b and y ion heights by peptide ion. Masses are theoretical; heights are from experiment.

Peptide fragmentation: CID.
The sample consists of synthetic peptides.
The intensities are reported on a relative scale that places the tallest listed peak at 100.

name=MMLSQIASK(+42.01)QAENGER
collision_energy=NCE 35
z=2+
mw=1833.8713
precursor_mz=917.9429
304.1616 [2] <y2>
361.1830 [12] <y3>
376.1723 [5] <b3>
463.2043 [3] <b4>
475.2259 [32] <y4>
487.2385 [3] <y8++>
591.2629 [10] <b5>
604.2686 [38] <y5>
616.3123 [1] <b11++>
622.8151 [1] <y11++>
675.3057 [60] <y6>
680.8336 [1] <b12++>
686.8444 [13] <y12++>
704.3470 [25] <b6>
730.3604 [34] <y13++>
766.3658 [1] <b14++>
775.3841 [27] <b7>
786.9025 [17] <y14++>
803.3642 [74] <y7>
852.4227 [3] <y15++>
862.4161 [11] <b8>
973.4697 [32] <y8>
1032.5216 [29] <b9>
1060.5018 [92] <y9>
1131.5389 [100] <y10>
1160.5802 [33] <b10>
1231.6173 [28] <b11>
1244.6229 [34] <y11>
1360.6599 [26] <b12>
1372.6815 [9] <y12>
1459.7135 [11] <y13>
1474.7029 [15] <b13>
1531.7244 [3] <b14>
1572.7976 [2] <y14>
1660.7670 [11] <b15>

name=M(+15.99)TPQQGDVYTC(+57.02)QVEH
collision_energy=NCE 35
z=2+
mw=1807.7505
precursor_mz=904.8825
384.1878 [1] <y3>
602.2603 [2] <b5>
672.2770 [4] <y5>
773.3246 [13] <y6>
774.3087 [5] <b7>
780.8410 [100] <y13++>
873.3771 [10] <b8>
936.3880 [15] <y7>
1035.4564 [7] <y8>
1036.4404 [6] <b9>
1137.4882 [1] <b10>
1150.4834 [3] <y9>
1207.5048 [11] <y10>
1335.5634 [3] <y11>
1560.6747 [4] <y13>

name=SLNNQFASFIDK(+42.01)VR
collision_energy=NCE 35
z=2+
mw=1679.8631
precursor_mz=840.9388
274.1874 [7] <y2>
315.1663 [1] <b3>
429.2092 [4] <b4>
444.2929 [17] <y3>
557.2678 [16] <b5>
559.3198 [59] <y4>
626.8379 [2] <y10++>
672.4039 [39] <y5>
683.8593 [4] <y11++>
704.3362 [14] <b6>
740.8808 [29] <y12++>
775.3734 [13] <b7>
797.4229 [3] <y13++>
819.4723 [44] <y6>
862.4053 [4] <b8>
906.5043 [100] <y7>
977.5414 [83] <y8>
1009.4738 [6] <b9>
1122.5579 [12] <b10>
1124.6099 [81] <y9>
1237.5848 [8] <b11>
1252.6685 [14] <y10>
1366.7114 [11] <y11>
1407.6903 [7] <b12>
1480.7543 [2] <y12>
1506.7587 [10] <b13>

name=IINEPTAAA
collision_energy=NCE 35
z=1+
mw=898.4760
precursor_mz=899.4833
341.2183 [4] <b3>
430.2296 [25] <y5>
470.2609 [4] <b4>
559.2722 [4] <y6>
567.3137 [6] <b5>
668.3614 [5] <b6>
673.3151 [11] <y7>
739.3985 [48] <b7>
786.3992 [2] <y8>
810.4356 [100] <b8>

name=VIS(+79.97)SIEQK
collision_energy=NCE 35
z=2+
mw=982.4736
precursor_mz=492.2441
147.1128 [2] <y1>
213.1598 [19] <b2>
275.1714 [8] <y2>
380.1581 [7] <b3>
386.1678 [5] <y6++>
404.2140 [9] <y3>
442.7099 [16] <y7++>
467.1902 [2] <b4>
517.2980 [3] <y4>
580.2742 [3] <b5>
604.3301 [12] <y5>
709.3168 [5] <b6>
771.3284 [100] <y6>
837.3754 [3] <b7>
884.4125 [3] <y7>

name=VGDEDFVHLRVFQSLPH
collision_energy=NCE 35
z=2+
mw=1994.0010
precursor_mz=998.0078
453.2456 [4] <y4>
516.1936 [2] <b5>
581.3042 [2] <y5>
584.7909 [1] <b10++>
617.3462 [1] <y10++>
663.2620 [3] <b6>
707.8593 [2] <b12++>
728.3726 [4] <y6>
740.4146 [18] <y12++>
762.3304 [3] <b7>
771.8886 [9] <b13++>
797.9281 [5] <y13++>
815.4046 [14] <b14++>
827.4410 [3] <y7>
862.4493 [41] <y14++>
871.9467 [27] <b15++>
899.3893 [10] <b8>
919.9628 [14] <y15++>
948.4736 [2] <y16++>
983.5421 [10] <y8>
1012.4734 [6] <b9>
1096.6262 [13] <y9>
1168.5746 [7] <b10>
1233.6851 [20] <y10>
1267.6429 [8] <b11>
1332.7535 [5] <y11>
1414.7114 [10] <b12>
1479.8219 [3] <y12>
1542.7699 [12] <b13>
1629.8020 [5] <b14>
1742.8860 [100] <b15>

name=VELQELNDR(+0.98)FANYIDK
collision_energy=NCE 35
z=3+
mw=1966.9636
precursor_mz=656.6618
229.1183 [9] <b2>
262.1397 [10] <y2>
326.6687 [1] <y5++>
342.2024 [6] <b3>
362.1872 [2] <y6++>
375.2238 [8] <y3>
435.7214 [11] <y7++>
470.2609 [14] <b4>
514.2640 [4] <y8++>
538.2871 [9] <y4>
549.7749 [5] <b9++>
571.7775 [13] <y9++>
599.3035 [18] <b5>
623.3091 [18] <b10++>
628.7990 [35] <y10++>
652.3301 [1] <y5>
685.3409 [19] <y11++>
712.3876 [33] <b6>
715.8492 [3] <b12++>
723.3672 [56] <y6>
749.8622 [12] <y12++>
797.3808 [13] <b13++>
813.8915 [10] <y13++>
826.4305 [9] <b7>
853.9229 [7] <b14++>
870.4356 [100] <y7>
911.4363 [6] <b15++>
934.9549 [2] <y15++>
941.4575 [11] <b8>
1027.5208 [1] <y8>
1098.5426 [10] <b9>

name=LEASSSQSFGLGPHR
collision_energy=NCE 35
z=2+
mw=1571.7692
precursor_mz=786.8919
243.1339 [6] <b2>
312.1779 [3] <y2>
314.1711 [5] <b3>
401.2031 [4] <b4>
409.2306 [22] <y3>
435.7327 [1] <y8++>
466.2521 [81] <y4>
488.2351 [2] <b5>
499.7620 [1] <y9++>
543.2780 [6] <y10++>
575.2672 [2] <b6>
579.3362 [19] <y5>
586.7940 [10] <y11++>
630.3100 [31] <y12++>
636.3576 [75] <y6>
665.8286 [100] <y13++>
699.8361 [1] <b14++>
703.3257 [7] <b7>
730.3499 [14] <y14++>
783.4260 [1] <y7>
870.4581 [73] <y8>
937.4261 [5] <b9>
994.4476 [4] <b10>
998.5167 [32] <y9>
1085.5487 [43] <y10>
1107.5317 [13] <b11>
1164.5531 [6] <b12>
1172.5807 [32] <y11>
1259.6127 [16] <y12>
1330.6498 [18] <y13>
1398.6648 [19] <b14>

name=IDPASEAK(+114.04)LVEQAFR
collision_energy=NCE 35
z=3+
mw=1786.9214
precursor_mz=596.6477
229.1183 [6] <b2>
322.1874 [2] <y2>
393.2245 [1] <y3>
521.2831 [100] <y4>
569.8088 [2] <b10++>
650.3256 [6] <y5>
684.3199 [1] <b7>
696.3675 [2] <y11++>
749.3940 [2] <y6>
780.4125 [92] <y13++>
837.9259 [3] <y14++>

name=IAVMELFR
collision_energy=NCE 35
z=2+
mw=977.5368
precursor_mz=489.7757
175.1190 [4] <y1>
185.1284 [36] <b2>
284.1969 [21] <b3>
322.1874 [17] <y2>
397.7151 [32] <y6++>
415.2374 [9] <b4>
433.2336 [10] <y7++>
435.2714 [17] <y3>
544.2800 [7] <b5>
564.3140 [36] <y4>
657.3640 [9] <b6>
695.3545 [74] <y5>
794.4229 [100] <y6>
804.4324 [4] <b7>
865.4600 [14] <y7>

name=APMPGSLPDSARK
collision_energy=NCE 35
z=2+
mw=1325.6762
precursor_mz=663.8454
300.1376 [4] <b3>
337.1850 [3] <y6++>
374.2510 [1] <y3>
397.1904 [1] <b4>
437.2431 [3] <y8++>
454.2119 [1] <b5>
461.2831 [17] <y4>
465.7538 [3] <y9++>
514.2802 [100] <y10++>
541.2439 [2] <b6>
576.3100 [2] <y5>
579.8004 [38] <y11++>
590.7926 [6] <b12++>
628.3268 [9] <y12++>
654.3279 [44] <b7>
673.3628 [29] <y6>
786.4468 [5] <y7>
866.4077 [10] <b9>
873.4789 [4] <y8>
930.5003 [6] <y9>
1027.5531 [50] <y10>
1158.5936 [7] <y11>
1180.5779 [2] <b12>

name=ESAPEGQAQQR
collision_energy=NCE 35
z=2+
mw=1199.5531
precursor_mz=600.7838
303.1775 [6] <y2>
431.2361 [8] <y3>
457.2279 [100] <y8++>
492.7465 [20] <y9++>
502.2732 [16] <y4>
514.2144 [2] <b5>
536.2625 [2] <y10++>
571.2358 [1] <b6>
630.3318 [2] <y5>
687.3533 [13] <y6>
699.2944 [1] <b7>
816.3959 [1] <y7>
913.4486 [11] <y8>

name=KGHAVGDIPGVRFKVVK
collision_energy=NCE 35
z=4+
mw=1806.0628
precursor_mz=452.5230
147.1128 [1] <y1>
197.6135 [1] <b4++>
246.1812 [1] <y2>
247.1477 [14] <b5++>
275.6584 [2] <b6++>
323.1826 [4] <b3>
333.1719 [11] <b7++>
343.8904 [24] <y9+++>
345.2496 [2] <y3>
381.5851 [7] <y10+++>
389.7140 [10] <b8++>
394.2197 [8] <b4>
396.5596 [2] <b12+++>
419.9274 [1] <y11+++>
438.2949 [7] <y7++>
438.9346 [2] <y12+++>
466.8056 [4] <y8++>
471.9574 [5] <y13+++>
493.2881 [3] <b5>
495.6364 [2] <y14+++>
515.3320 [100] <y9++>
521.3036 [2] <b15+++>
541.3228 [2] <y15+++>
550.3096 [3] <b6>
554.3264 [9] <b16+++>
560.3299 [10] <y16+++>
571.8740 [20] <y10++>
594.3358 [2] <b12++>
620.4130 [5] <y5>
629.3875 [10] <y11++>
657.8983 [58] <y12++>
665.3365 [6] <b7>
707.4324 [7] <y13++>
778.4206 [4] <b8>

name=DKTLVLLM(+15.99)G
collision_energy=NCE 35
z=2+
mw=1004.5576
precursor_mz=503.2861
223.0747 [19] <y2>
244.1292 [6] <b2>
336.1588 [29] <y3>
392.2524 [4] <b7++>
445.7726 [4] <y8++>
449.2428 [94] <y4>
458.2609 [17] <b4>
465.7701 [81] <b8++>
548.3112 [17] <y5>
557.3293 [100] <b5>
661.3953 [4] <y6>
670.4134 [31] <b6>
762.4430 [8] <y7>
783.4974 [33] <b7>
930.5328 [2] <b8>